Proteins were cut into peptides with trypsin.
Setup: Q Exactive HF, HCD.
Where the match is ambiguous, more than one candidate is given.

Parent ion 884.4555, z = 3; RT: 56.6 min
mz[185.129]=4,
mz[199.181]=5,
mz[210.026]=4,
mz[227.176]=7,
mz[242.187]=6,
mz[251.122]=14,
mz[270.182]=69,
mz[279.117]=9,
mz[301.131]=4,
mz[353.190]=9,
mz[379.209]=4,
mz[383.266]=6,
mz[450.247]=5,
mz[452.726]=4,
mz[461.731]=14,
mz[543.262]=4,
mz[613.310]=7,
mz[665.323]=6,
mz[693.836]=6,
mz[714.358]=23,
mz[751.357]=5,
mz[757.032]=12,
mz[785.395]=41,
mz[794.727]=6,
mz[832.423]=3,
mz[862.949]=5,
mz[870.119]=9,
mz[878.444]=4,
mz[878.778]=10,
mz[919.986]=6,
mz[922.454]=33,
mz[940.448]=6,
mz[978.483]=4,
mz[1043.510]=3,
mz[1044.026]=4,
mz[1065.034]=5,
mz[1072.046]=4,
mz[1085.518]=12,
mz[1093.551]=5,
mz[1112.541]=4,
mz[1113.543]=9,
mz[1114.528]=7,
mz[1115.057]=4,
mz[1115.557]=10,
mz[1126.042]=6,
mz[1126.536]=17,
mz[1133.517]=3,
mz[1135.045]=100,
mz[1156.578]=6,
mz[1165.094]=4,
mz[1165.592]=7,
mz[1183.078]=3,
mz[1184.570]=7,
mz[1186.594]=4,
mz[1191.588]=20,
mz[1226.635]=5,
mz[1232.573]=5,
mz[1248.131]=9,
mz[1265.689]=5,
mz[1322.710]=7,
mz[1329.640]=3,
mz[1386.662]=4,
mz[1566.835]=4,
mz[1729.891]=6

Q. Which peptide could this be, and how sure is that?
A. [Carbamyl]-LLLPSERGELNGPFYHATYAGFR
Probability: 0.85

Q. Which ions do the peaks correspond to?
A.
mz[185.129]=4 ?,
mz[199.181]=5 int(LL-CO),
mz[210.026]=4 ?,
mz[227.176]=7 int(LL),
mz[242.187]=6 a2,
mz[251.122]=14 ?,
mz[270.182]=69 b2,
mz[279.117]=9 ?,
mz[301.131]=4 int(YH),
mz[353.190]=9 ?,
mz[379.209]=4 y3,
mz[383.266]=6 b3,
mz[450.247]=5 y4,
mz[452.726]=4 y8-H2O++,
mz[461.731]=14 y8++,
mz[543.262]=4 y9++,
mz[613.310]=7 y5,
mz[665.323]=6 y11++,
mz[693.836]=6 y12++,
mz[714.358]=23 y6,
mz[751.357]=5 ?,
mz[757.032]=12 y20+++,
mz[785.395]=41 y7,
mz[794.727]=6 y21+++,
mz[832.423]=3 y22+++,
mz[862.949]=5 ?,
mz[870.119]=9 ?,
mz[878.444]=4 p-H2O+++,
mz[878.778]=10 p-NH3+++,
mz[919.986]=6 ?,
mz[922.454]=33 y8,
mz[940.448]=6 ?,
mz[978.483]=4 y17++,
mz[1043.510]=3 ?,
mz[1044.026]=4 ?,
mz[1065.034]=5 ?,
mz[1072.046]=4 ?,
mz[1085.518]=12 y9,
mz[1093.551]=5 ?,
mz[1112.541]=4 ?,
mz[1113.543]=9 ?,
mz[1114.528]=7 ?,
mz[1115.057]=4 ?,
mz[1115.557]=10 ?,
mz[1126.042]=6 y20-H2O++,
mz[1126.536]=17 y20-NH3++,
mz[1133.517]=3 ?,
mz[1135.045]=100 y20++,
mz[1156.578]=6 b21-H2O++,
mz[1165.094]=4 ?,
mz[1165.592]=7 b21++,
mz[1183.078]=3 y21-NH3++,
mz[1184.570]=7 ?,
mz[1186.594]=4 ?,
mz[1191.588]=20 y21++,
mz[1226.635]=5 ?,
mz[1232.573]=5 ?,
mz[1248.131]=9 y22++,
mz[1265.689]=5 b11,
mz[1322.710]=7 b12,
mz[1329.640]=3 y11,
mz[1386.662]=4 y12,
mz[1566.835]=4 b14,
mz[1729.891]=6 b15